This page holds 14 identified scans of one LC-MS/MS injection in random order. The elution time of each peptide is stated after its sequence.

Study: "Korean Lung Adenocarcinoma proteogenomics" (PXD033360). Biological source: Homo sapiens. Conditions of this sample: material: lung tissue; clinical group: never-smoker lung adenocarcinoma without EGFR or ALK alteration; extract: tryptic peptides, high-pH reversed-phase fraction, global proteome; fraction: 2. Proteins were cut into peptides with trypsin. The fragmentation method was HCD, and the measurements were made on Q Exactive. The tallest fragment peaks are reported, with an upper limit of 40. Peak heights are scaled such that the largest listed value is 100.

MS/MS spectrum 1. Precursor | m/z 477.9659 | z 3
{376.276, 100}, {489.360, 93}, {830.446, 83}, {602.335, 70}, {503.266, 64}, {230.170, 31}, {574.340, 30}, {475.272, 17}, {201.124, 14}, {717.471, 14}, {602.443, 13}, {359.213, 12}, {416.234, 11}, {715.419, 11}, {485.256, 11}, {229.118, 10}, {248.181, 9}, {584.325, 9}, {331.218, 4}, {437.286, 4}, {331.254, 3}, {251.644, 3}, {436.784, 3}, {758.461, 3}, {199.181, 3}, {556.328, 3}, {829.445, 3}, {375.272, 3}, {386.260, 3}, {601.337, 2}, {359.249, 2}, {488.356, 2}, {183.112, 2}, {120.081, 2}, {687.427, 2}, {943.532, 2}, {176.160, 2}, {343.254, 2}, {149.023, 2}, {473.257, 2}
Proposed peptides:
1. [+229.1629]-EGSVLDILK[+229.1629]: near certain, 99%
Peak assignments:
int(LD-CO)	201.124
int(LD)	229.118
tag ion	230.170
a1	331.218
b1	359.213
y1-NH3	359.249
y1	376.276
b2	416.234
a3	475.272
b3-H2O	485.256
y2	489.360
b3	503.266
a4	574.340
b4-H2O	584.325
b4	602.335
y3	602.443
a5	687.427
b5	715.419
y4	717.471
b6	830.446
b7	943.532
Eluted at 160.8 min

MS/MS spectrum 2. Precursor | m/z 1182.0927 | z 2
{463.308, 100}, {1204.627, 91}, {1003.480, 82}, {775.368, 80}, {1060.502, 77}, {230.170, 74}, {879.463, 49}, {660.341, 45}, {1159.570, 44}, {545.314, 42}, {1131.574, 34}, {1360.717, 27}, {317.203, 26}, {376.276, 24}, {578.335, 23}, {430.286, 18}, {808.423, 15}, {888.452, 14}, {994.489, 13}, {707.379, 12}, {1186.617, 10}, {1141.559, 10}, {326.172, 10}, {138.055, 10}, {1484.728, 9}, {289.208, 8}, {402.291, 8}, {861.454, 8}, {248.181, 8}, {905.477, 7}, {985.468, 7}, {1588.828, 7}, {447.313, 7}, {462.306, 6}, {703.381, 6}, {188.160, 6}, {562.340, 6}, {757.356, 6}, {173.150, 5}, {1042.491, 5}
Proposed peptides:
1. [+229.1629]-SLDDDLDGVPLDATEDSK[+229.1629]: near certain, 99%
Peak assignments:
tag ion	230.170
a1	289.208
b1	317.203
int(PLD)	326.172
y1	376.276
a2	402.291
b2	430.286
y2	463.308
b3	545.314
y3	578.335
b4	660.341
y4	707.379
b5-H2O	757.356
b5	775.368
y5	808.423
y6-H2O	861.454
y6	879.463
b6	888.452
b7-H2O	985.468
y7	994.489
b7	1003.480
b8-H2O	1042.491
b8	1060.502
a9	1131.574
b9-H2O	1141.559
b9	1159.570
y9-H2O	1186.617
y9	1204.627
y11	1360.717
b12	1484.728
y13	1588.828
Eluted at 155.4 min

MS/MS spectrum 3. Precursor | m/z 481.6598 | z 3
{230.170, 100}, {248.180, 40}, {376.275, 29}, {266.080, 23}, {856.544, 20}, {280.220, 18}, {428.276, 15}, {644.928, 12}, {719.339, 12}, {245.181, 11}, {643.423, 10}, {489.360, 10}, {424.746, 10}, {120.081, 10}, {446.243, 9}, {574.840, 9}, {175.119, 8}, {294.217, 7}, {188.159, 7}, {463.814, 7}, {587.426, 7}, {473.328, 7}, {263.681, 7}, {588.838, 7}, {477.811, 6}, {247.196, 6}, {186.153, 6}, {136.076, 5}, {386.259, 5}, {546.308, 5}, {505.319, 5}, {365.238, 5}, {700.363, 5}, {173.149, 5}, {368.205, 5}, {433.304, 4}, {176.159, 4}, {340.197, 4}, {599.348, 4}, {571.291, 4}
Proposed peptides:
1. [+229.1629]-K[+229.1629]PGNVLK[+229.1629]: very likely, 90%
Peak assignments:
tag ion	230.170
y2++	245.181
b1++	294.217
y1	376.275
b4++	428.276
b5++	477.811
y2	489.360
b1	587.426
y6	856.544
Eluted at 97.1 min

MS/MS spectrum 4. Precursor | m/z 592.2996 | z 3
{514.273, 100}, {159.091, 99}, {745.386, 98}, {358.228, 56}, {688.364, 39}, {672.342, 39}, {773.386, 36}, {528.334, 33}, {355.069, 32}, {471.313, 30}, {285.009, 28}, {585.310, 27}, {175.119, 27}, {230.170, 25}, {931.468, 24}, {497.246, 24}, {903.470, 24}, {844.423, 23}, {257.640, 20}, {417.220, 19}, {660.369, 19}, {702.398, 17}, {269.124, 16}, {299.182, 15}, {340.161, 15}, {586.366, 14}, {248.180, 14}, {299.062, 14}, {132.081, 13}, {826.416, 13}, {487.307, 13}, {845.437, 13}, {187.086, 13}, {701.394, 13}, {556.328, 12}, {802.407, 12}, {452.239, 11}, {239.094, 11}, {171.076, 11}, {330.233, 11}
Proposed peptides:
1. [+229.1629]-QLGC[+57.0215]GWATSAPGNAR: near certain, 99%
Peak assignments:
imm W	159.091
y1	175.119
tag ion	230.170
y5++	257.640
int(PGN)	269.124
a1	330.233
int(APGN)	340.161
b1	358.228
y4	417.220
b2	471.313
y5-NH3	497.246
y5	514.273
b3	528.334
y6	585.310
a4	660.369
y7	672.342
b4	688.364
b5	745.386
y8	773.386
y9-H2O	826.416
y9	844.423
a6	903.470
b6	931.468
Eluted at 120.1 min

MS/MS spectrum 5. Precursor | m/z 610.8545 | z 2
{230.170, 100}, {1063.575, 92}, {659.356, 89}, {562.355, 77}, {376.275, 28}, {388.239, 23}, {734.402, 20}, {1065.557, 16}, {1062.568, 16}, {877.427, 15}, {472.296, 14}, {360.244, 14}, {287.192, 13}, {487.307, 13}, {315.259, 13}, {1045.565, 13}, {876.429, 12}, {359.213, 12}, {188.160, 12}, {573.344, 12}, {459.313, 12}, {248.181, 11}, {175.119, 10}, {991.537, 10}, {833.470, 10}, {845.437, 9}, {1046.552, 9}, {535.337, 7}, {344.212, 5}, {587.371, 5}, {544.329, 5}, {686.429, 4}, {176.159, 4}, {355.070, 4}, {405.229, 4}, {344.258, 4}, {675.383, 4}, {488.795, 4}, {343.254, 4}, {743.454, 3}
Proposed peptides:
1. [+229.1629]-GTVGDWK[+229.1629]: near certain, 99%
Peak assignments:
tag ion	230.170
b1	287.192
a2	360.244
y1	376.275
b2	388.239
a3	459.313
b3	487.307
b4	544.329
y2	562.355
b5	659.356
y4	734.402
y5	833.470
b6	845.437
Eluted at 118.4 min

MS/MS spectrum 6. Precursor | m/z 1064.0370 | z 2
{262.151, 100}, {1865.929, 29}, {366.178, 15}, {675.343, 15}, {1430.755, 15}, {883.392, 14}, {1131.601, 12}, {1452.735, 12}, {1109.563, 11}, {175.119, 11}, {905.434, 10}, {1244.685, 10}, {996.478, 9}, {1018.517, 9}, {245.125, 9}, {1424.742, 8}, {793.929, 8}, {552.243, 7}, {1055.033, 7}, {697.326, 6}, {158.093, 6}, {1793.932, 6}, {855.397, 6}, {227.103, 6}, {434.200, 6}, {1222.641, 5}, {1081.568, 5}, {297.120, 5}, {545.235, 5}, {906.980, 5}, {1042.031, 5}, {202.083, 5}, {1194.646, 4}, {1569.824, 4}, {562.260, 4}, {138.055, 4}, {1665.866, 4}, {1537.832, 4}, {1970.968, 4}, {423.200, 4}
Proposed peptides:
1. [+42.0106]-ASNPERGEILLTELQGDSR: near certain, 99%
Peak assignments:
y1-NH3	158.093
y1	175.119
int(SN)	202.083
int(PE)	227.103
y2-NH3	245.125
y2	262.151
b3-H2O	297.120
y4	434.200
y5-NH3	545.235
y5	562.260
y6	675.343
b6	697.326
y14++	793.929
a8	855.397
b8	883.392
y8	905.434
y16++	906.980
b9	996.478
y9	1018.517
precursor-H2O++	1055.033
a10	1081.568
b10	1109.563
y10	1131.601
a11	1194.646
b11	1222.641
y11	1244.685
a13	1424.742
y13	1430.755
b13	1452.735
y14-NH3	1569.824
b17	1865.929
Eluted at 153.3 min

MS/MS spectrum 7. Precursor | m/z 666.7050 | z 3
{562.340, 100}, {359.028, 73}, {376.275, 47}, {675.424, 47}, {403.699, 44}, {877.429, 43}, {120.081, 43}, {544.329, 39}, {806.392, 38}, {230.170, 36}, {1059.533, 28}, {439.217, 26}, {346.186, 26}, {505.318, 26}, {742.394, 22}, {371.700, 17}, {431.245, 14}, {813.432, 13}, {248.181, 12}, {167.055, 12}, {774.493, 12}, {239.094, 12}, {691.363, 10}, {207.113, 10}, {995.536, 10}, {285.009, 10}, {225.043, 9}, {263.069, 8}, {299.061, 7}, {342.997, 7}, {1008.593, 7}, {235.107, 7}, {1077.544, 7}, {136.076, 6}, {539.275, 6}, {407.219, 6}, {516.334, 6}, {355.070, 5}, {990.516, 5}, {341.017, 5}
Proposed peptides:
1. [+229.1629]-SNLM[+15.9949]DAISFVLGEK[+229.1629]: near certain, 99%
Peak assignments:
imm F	120.081
int(SF-CO)	207.113
tag ion	230.170
int(SF)	235.107
int(M[+15.9949]D)	263.069
y1	376.275
b2	431.245
y2	505.318
a3	516.334
b3	544.329
y3	562.340
y4	675.424
b4	691.363
b5-CH4SO	742.394
y5	774.493
b5	806.392
b6-CH4SO	813.432
b6	877.429
b7	990.516
y7	1008.593
b8-H2O	1059.533
b8	1077.544
Eluted at 176.9 min

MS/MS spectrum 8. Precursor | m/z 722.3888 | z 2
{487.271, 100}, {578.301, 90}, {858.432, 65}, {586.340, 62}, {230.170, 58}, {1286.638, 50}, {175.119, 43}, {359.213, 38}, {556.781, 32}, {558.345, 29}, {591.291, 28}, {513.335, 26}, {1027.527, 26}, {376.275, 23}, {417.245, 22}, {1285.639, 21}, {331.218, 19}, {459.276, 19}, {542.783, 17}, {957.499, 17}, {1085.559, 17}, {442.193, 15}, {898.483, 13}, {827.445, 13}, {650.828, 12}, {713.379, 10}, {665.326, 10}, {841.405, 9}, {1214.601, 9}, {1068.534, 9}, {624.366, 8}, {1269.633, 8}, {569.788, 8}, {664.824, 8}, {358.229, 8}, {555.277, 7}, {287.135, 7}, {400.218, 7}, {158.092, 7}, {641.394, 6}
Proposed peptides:
1. [+229.1629]-EQVPSGAELER: near certain, 99%
Peak assignments:
y1-NH3	158.092
y1	175.119
tag ion	230.170
y2-NH3	287.135
a1	331.218
b1	359.213
y3-NH3	400.218
y3	417.245
int(PSGAE)	442.193
a2	459.276
b2	487.271
int(PSGAEL)	555.277
a3	558.345
b3	586.340
precursor-H2O++	713.379
b6	827.445
y8-NH3	841.405
y8	858.432
b7	898.483
y9	957.499
b8	1027.527
y10-NH3	1068.534
y10	1085.559
Eluted at 102.1 min

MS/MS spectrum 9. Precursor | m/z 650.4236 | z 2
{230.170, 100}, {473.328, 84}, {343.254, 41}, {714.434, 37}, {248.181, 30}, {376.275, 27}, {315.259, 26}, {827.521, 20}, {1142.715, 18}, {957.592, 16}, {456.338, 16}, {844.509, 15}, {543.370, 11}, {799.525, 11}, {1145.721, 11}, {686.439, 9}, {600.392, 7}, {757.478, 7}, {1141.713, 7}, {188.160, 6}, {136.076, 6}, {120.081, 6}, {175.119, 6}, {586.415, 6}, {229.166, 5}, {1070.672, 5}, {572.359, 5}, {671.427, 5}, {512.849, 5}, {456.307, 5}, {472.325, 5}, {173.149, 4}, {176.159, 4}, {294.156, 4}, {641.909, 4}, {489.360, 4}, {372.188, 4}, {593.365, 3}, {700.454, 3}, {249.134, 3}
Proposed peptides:
1. [+229.1629]-ILSGNLPK[+229.1629]: near certain, 99%
Peak assignments:
tag ion	230.170
a1	315.259
b1	343.254
int(LSGN)	372.188
y1	376.275
b2	456.338
y2	473.328
b3	543.370
y3	586.415
b4	600.392
precursor-NH3++	641.909
a5	686.439
y4	700.454
b5	714.434
y5	757.478
a6	799.525
b6	827.521
y6	844.509
y7	957.592
Eluted at 137.8 min

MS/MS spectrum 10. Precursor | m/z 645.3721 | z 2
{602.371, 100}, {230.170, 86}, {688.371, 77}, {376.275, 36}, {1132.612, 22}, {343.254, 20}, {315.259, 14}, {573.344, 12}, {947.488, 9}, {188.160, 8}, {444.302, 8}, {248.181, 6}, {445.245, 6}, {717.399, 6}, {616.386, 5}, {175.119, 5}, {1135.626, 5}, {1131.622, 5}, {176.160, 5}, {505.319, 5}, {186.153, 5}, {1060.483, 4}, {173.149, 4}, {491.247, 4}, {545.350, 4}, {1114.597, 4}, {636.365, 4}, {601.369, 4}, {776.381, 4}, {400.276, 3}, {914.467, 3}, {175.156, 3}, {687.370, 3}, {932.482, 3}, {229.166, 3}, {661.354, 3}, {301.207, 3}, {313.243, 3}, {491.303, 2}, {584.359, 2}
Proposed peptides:
1. [+229.1629]-LTEDPEK[+229.1629]: near certain, 99%
Peak assignments:
tag ion	230.170
a1	315.259
b1	343.254
y1	376.275
b2	444.302
y2	505.319
a3	545.350
b3	573.344
y3-H2O	584.359
y3	602.371
precursor-H2O++	636.365
b4	688.371
y4	717.399
b6	914.467
y6	947.488
Eluted at 103.7 min

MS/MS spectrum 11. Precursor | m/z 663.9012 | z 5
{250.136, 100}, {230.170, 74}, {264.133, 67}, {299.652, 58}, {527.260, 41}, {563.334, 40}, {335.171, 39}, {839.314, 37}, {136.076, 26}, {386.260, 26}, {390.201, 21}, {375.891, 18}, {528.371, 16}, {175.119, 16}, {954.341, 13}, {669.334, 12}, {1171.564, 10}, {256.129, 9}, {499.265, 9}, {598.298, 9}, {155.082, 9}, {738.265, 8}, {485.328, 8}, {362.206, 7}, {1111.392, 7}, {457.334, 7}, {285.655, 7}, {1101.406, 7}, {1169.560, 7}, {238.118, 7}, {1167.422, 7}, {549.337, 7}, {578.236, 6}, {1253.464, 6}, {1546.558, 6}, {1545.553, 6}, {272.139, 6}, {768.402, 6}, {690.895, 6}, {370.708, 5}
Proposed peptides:
1. [+229.1629]-C[+57.0215]HAAVK[+229.1629]PGTYYSNC[+57.0215]M[+15.9949]FDTC[+57.0215]NC[+57.0215]ER: very likely, 90%
Peak assignments:
imm Y	136.076
int(PG)	155.082
y1	175.119
tag ion	230.170
int(PGT-H2O)	238.118
int(PGT)	256.129
b2++	264.133
b3++	299.652
b4++	335.171
a1	362.206
b6+++	375.891
b1	390.201
int(VK[+229.1629])	457.334
a2	499.265
b2	527.260
int(AVK[+229.1629])	528.371
b6++	563.334
y4	578.236
b3	598.298
b4	669.334
b9++	690.895
y5	738.265
b5	768.402
y6	839.314
y7	954.341
y8	1101.406
y12-CH4SO	1545.553
y12-CH4SO isotope	1546.558
Eluted at 92.0 min

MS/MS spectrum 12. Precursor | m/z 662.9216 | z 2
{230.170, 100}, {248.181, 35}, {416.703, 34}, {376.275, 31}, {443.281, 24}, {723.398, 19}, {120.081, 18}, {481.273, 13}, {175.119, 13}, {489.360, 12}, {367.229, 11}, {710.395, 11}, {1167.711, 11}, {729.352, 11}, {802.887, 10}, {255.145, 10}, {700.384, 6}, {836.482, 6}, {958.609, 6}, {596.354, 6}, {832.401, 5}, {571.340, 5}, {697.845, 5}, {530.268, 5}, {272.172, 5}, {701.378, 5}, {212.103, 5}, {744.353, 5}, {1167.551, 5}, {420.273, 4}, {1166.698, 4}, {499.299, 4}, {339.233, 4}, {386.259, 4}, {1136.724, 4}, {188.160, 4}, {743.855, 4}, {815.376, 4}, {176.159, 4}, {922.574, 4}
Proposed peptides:
1. [+229.1629]-HNLEIIK[+229.1629]: very likely, 95%
Peak assignments:
tag ion	230.170
a1	339.233
b1	367.229
y1	376.275
b2	481.273
y2	489.360
b4	723.398
b5	836.482
y6	958.609
Eluted at 107.6 min

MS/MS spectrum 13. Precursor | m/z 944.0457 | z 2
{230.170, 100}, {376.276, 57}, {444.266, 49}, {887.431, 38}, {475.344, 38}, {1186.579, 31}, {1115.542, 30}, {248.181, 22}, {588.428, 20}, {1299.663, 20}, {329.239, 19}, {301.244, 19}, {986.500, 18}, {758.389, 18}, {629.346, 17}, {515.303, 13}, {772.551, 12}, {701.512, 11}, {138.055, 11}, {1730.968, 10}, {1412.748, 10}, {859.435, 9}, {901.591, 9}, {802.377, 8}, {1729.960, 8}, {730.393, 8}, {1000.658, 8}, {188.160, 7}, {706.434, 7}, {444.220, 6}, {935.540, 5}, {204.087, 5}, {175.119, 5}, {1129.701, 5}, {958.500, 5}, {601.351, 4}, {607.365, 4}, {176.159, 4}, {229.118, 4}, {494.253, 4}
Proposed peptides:
1. [+229.1629]-VDANEEVEALIVK[+229.1629]: near certain, 99%
Peak assignments:
int(EV)	229.118
tag ion	230.170
a1	301.244
b1	329.239
y1	376.276
b2	444.266
y2	475.344
b3	515.303
y3	588.428
a4	601.351
b4	629.346
y4	701.512
a5	730.393
b5	758.389
y5	772.551
a6	859.435
b6	887.431
y6	901.591
precursor-NH3++	935.540
a7	958.500
b7	986.500
y7	1000.658
b8	1115.542
y8	1129.701
b9	1186.579
b10	1299.663
b11	1412.748
Eluted at 161.6 min

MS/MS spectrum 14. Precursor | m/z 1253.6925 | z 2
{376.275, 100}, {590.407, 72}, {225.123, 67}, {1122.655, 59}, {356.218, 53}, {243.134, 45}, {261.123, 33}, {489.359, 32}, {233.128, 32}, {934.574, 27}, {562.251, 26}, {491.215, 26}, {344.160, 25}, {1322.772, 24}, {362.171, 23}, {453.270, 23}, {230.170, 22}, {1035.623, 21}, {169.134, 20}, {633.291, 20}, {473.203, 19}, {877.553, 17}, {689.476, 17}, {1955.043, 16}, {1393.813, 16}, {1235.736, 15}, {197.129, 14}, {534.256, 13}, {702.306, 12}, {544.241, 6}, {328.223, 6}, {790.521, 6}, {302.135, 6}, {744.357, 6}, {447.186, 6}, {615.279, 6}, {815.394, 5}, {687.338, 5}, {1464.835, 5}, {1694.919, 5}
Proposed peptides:
1. [+42.0106]-SLLPVPYTEAASLSTGSTVTIK[+229.1629]: near certain, 99%
Peak assignments:
int(PV-CO)	169.134
int(PV)	197.129
b2-H2O	225.123
tag ion	230.170
int(PY-CO)	233.128
b2	243.134
int(PY)	261.123
int(TEA)	302.135
a3	328.223
int(PYT-H2O)	344.160
b3	356.218
int(PYT)	362.171
y1	376.275
b4	453.270
y2	489.359
int(PYTE)	491.215
int(PYTEA)	562.251
y3	590.407
int(PYTEAA)	633.291
int(PVPYTE)	687.338
y4	689.476
y5	790.521
y6	877.553
y7	934.574
y8	1035.623
y9	1122.655
y10	1235.736
y11	1322.772
y12	1393.813
y13	1464.835
y17	1955.043
Eluted at 179.2 min